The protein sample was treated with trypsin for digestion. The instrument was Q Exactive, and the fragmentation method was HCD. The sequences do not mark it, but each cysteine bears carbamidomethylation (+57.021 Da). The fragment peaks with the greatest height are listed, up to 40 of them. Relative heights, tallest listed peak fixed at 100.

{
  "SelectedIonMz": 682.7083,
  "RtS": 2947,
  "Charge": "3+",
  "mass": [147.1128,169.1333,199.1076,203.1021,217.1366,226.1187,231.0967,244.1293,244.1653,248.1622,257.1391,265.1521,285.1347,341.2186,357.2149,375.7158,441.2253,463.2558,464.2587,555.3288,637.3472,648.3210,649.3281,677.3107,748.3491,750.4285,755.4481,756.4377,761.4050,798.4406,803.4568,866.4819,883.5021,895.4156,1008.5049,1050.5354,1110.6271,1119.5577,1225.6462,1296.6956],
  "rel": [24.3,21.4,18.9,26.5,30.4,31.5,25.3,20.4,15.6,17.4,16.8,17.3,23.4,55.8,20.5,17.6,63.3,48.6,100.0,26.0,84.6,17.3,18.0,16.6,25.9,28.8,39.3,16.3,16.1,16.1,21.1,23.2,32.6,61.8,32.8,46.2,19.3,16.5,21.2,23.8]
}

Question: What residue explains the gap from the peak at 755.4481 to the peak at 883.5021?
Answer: Spacing 128.0540 -> glutamine (Q), residue mass 128.0586.

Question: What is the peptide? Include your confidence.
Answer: HFGVPVIADGGIQSIGHITK, 99%

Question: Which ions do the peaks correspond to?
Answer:
147.1128,y1
248.1622,y2
257.1391,a2
285.1347,b2
375.7158,b7++
441.2253,b4
555.3288,y5
637.3472,b6
750.4285,b7
755.4481,y7
803.4568,y16++
866.4819,y8-NH3
883.5021,y8
1050.5354,b11
1110.6271,y11
1225.6462,y12
1296.6956,y13

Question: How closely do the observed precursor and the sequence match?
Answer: Referenced to the computed m/z of 682.7092, the error is -1.3 ppm.

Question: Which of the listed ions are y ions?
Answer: y1, y2, y5, y7, y8, y11, y12, y13 and y16.

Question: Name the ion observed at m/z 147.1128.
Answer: The m/z 147.1128 peak is y1, meaning the last residue (K), charge 1+.

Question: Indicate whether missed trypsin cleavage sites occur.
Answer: No.